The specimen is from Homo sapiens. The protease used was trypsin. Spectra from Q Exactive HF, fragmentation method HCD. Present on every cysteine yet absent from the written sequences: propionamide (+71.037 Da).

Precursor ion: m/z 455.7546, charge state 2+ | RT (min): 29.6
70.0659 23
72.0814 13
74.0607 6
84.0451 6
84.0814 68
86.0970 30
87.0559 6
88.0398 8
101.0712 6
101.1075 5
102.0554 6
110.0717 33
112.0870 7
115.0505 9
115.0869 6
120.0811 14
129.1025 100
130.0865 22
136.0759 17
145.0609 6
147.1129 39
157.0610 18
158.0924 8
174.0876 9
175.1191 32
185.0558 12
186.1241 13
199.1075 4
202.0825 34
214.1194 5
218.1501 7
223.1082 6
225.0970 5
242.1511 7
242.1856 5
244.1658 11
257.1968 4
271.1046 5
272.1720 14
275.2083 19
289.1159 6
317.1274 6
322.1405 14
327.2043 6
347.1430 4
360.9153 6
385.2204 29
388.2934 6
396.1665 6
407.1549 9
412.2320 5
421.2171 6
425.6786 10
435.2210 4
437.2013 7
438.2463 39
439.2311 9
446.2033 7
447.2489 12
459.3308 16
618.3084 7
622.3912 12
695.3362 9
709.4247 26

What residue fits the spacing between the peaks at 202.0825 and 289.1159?
A residue mass of 87.0320, that of serine (S), matches the observed gap of 87.0334.

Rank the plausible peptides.
1. SNSYAIKK (0.99)

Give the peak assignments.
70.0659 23 ?
72.0814 13 ?
74.0607 6 ?
84.0451 6 ?
84.0814 68 Imm-K-NH3
86.0970 30 Imm-L/I
87.0559 6 Imm-N
88.0398 8 ?
101.0712 6 ?
101.1075 5 Imm-K
102.0554 6 ?
110.0717 33 ?
112.0870 7 ?
115.0505 9 ?
115.0869 6 ?
120.0811 14 ?
129.1025 100 y1-H2O
130.0865 22 y1-NH3
136.0759 17 Imm-Y
145.0609 6 ?
147.1129 39 y1
157.0610 18 ?
158.0924 8 ?
174.0876 9 a2
175.1191 32 ?
185.0558 12 b2-NH3
186.1241 13 ?
199.1075 4 ?
202.0825 34 b2
214.1194 5 ?
218.1501 7 ?
223.1082 6 ?
225.0970 5 ?
242.1511 7 ?
242.1856 5 ?
244.1658 11 ?
257.1968 4 y2-H2O
271.1046 5 b3-H2O
272.1720 14 ?
275.2083 19 y2
289.1159 6 b3
317.1274 6 ?
322.1405 14 int SYA
327.2043 6 ?
347.1430 4 ?
360.9153 6 ?
385.2204 29 ?
388.2934 6 y3
396.1665 6 ?
407.1549 9 ?
412.2320 5 y7^2
421.2171 6 ?
425.6786 10 ?
435.2210 4 int SYAI
437.2013 7 ?
438.2463 39 ?
439.2311 9 ?
446.2033 7 ?
447.2489 12 p-NH3^2
459.3308 16 y4
618.3084 7 ?
622.3912 12 y5
695.3362 9 ?
709.4247 26 y6

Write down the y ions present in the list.
y1, y2, y3, y4, y5, y6 and y7.